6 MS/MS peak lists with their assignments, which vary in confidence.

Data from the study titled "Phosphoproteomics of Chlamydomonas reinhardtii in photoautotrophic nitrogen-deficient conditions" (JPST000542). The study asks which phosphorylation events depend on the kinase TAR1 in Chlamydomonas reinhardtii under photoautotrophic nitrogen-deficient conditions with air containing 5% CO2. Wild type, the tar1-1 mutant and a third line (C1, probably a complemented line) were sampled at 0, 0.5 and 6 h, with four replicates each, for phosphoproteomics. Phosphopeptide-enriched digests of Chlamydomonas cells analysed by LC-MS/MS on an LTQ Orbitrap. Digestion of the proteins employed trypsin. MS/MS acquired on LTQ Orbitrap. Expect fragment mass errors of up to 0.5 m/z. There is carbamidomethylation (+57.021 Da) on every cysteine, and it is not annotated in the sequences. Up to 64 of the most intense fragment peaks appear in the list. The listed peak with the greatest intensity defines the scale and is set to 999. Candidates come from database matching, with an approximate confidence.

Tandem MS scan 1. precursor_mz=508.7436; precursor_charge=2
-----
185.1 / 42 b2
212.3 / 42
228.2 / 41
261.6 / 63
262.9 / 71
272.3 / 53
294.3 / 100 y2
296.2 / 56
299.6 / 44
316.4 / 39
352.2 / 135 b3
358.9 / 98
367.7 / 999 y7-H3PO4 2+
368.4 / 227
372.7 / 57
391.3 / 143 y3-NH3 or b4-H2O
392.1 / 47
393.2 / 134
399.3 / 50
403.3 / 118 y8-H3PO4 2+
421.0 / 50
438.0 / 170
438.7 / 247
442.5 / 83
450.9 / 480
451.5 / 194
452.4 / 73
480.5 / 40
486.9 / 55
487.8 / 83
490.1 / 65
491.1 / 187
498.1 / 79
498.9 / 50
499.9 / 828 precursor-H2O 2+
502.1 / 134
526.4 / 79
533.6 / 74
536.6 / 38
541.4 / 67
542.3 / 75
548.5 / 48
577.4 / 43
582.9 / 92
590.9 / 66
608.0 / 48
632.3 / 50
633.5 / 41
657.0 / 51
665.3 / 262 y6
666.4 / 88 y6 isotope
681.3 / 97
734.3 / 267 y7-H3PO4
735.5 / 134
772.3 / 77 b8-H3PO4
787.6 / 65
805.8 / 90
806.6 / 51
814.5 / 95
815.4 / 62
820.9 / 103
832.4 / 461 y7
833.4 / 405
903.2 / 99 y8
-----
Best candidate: IAS[Phospho]GTVNFK (confidence 90%); alternatively IASGT[Phospho]VNFK (confidence 5%)
The fragments leave the site open.
Molecular formula: C42H70N11O16P
Share of listed intensity explained: 43%
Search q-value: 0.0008

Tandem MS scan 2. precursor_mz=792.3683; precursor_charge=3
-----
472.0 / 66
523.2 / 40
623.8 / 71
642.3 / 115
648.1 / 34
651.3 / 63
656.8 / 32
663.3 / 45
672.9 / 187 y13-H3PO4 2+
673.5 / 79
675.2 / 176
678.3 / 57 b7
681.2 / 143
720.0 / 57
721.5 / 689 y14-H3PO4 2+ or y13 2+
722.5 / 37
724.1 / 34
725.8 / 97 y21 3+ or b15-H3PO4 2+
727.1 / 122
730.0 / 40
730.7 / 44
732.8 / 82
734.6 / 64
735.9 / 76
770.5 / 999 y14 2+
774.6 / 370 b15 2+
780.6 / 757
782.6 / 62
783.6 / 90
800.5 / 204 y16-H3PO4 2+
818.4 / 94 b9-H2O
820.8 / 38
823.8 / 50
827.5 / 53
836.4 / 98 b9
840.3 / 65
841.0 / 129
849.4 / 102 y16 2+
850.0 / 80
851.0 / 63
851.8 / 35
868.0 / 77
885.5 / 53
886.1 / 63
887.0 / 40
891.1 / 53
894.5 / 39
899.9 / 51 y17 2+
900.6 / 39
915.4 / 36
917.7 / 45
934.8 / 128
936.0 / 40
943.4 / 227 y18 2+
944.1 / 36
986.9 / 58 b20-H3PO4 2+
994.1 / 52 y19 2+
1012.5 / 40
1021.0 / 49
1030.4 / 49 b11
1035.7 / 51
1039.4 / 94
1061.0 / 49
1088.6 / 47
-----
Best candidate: LSSTTSTGTPPPPS[Phospho]RGSS[Phospho]VIASK (confidence 30%); alternatively LSSTTSTGTPPPPS[Phospho]RGS[Phospho]SVIASK (confidence 25%); alternatively LSSTTSTGTPPPPS[Phospho]RGSSVIAS[Phospho]K (confidence 15%); alternatively LSSTTSTGTPPPPSRGS[Phospho]S[Phospho]VIASK (confidence 15%); alternatively another sequence or form (confidence 15%)
The fragments leave the site open.

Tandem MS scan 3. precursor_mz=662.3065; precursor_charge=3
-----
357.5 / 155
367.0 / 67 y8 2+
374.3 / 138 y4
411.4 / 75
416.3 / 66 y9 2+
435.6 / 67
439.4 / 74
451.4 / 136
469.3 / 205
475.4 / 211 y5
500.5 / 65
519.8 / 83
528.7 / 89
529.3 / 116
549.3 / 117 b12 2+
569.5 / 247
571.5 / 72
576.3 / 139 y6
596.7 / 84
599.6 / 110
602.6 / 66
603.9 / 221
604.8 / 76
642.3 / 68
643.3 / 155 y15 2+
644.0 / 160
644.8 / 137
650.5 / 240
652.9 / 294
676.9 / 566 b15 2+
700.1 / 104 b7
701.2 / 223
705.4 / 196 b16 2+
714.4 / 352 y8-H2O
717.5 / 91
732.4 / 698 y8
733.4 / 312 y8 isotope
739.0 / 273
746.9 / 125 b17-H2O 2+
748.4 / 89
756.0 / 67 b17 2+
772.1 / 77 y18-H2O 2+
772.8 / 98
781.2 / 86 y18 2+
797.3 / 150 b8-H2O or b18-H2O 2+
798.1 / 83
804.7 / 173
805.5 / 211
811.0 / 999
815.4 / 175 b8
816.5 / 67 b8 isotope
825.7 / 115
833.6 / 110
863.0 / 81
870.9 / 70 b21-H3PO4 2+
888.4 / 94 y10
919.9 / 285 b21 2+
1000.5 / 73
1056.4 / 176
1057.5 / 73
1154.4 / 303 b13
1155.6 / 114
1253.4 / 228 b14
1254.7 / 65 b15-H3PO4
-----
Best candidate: TGS[Phospho]VGAM[Oxidation]DPGGAGVVGTTGGLK (confidence 60%); alternatively T[Phospho]GSVGAM[Oxidation]DPGGAGVVGTTGGLK (confidence 35%)
The fragments leave the site open.

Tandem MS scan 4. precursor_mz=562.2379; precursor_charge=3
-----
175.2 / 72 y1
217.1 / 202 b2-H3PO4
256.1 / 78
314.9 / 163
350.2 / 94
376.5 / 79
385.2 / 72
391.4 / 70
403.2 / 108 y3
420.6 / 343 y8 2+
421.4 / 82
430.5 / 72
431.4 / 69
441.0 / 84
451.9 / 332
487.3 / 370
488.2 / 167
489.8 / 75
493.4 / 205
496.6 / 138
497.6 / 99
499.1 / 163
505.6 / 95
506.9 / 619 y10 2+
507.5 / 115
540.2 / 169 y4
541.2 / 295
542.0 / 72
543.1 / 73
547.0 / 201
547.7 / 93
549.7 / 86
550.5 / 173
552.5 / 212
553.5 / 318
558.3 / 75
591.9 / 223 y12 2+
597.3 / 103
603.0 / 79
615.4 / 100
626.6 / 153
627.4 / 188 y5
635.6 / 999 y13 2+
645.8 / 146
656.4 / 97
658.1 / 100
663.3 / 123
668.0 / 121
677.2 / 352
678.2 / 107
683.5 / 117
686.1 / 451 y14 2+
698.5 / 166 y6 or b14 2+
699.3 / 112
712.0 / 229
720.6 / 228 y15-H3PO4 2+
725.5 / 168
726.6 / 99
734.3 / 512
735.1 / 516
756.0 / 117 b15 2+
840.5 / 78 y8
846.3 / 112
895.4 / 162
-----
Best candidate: M[Oxidation]S[Phospho]TSGLGDAAASHLDR (confidence 60%); alternatively M[Oxidation]ST[Phospho]SGLGDAAASHLDR (confidence 25%); alternatively M[Oxidation]STS[Phospho]GLGDAAASHLDR (confidence 15%)
The fragments leave the site open.

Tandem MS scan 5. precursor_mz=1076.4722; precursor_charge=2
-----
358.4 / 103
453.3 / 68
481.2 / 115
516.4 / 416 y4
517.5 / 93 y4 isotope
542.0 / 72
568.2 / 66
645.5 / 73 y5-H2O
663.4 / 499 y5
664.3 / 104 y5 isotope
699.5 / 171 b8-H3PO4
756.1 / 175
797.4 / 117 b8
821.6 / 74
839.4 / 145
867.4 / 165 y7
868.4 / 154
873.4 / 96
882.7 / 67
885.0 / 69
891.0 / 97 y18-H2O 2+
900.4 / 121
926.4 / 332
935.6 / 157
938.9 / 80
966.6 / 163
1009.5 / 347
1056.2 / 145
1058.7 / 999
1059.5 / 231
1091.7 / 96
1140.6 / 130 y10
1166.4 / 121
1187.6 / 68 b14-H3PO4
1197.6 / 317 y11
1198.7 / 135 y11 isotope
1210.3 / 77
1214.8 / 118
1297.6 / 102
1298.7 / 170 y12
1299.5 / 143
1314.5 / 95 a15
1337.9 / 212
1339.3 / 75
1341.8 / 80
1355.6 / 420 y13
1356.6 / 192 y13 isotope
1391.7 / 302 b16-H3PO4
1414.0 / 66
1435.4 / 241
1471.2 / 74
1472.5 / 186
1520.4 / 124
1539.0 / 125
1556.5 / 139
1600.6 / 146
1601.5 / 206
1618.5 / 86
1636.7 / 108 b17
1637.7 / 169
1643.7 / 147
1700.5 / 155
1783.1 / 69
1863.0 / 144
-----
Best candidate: S[Phospho]ADGVSSLGTGGTDGFFPFPR (confidence 40%); alternatively SADGVS[Phospho]SLGTGGTDGFFPFPR (confidence 35%); alternatively SADGVSS[Phospho]LGTGGTDGFFPFPR (confidence 25%)
The fragments leave the site open.

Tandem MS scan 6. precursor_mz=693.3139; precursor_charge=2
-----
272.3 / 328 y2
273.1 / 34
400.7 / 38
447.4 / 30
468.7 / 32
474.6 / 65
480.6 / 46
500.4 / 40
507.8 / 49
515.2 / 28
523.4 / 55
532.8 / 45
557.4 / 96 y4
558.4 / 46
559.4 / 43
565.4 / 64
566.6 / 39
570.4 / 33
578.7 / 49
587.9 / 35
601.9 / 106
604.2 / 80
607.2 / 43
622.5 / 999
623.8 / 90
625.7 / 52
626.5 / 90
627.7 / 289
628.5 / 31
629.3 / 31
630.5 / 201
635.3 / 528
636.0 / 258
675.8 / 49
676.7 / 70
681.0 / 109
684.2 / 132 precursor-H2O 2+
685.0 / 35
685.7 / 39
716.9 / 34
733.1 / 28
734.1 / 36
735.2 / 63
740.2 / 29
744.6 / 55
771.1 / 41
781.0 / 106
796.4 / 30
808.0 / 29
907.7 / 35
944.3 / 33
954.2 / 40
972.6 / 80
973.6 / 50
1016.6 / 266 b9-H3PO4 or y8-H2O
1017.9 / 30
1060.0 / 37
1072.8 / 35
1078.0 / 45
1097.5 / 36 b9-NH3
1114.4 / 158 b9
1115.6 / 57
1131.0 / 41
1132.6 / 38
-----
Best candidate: LGT[Phospho]SFNEREPR (confidence 85%); alternatively LGTS[Phospho]FNEREPR (confidence 10%)
The fragments leave the site open.
Molecular formula: C55H89N18O22P
Share of listed intensity explained: 17%